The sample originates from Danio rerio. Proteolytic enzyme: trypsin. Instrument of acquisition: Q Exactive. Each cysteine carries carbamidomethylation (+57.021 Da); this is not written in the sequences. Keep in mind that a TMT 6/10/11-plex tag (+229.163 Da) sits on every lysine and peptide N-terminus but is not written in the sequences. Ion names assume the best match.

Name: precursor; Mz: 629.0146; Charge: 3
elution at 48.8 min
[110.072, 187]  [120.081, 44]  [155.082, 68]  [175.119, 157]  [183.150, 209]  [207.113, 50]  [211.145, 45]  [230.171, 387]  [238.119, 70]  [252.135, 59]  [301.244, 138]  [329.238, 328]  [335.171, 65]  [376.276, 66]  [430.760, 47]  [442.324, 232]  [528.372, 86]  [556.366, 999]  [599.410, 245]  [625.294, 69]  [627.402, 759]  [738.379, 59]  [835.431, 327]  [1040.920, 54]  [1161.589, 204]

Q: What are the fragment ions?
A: 175.119 y1 +R; 625.294 y5; 738.379 y6 +I; 835.431 y7 +P; 1161.589 y11; 329.238 b1 +V; 442.324 b2 +L; 556.366 b3 +N; 627.402 b4 +A; 301.244 a1; 528.372 a3; 599.410 a4; 155.082 PG internal; 183.150 PI-28 internal; 211.145 PI internal; 252.135 PPG internal; 120.081 imm. F; 230.171 intact tag

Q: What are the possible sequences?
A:
1) VLNAPPGTAPISFSER (prob. 99%)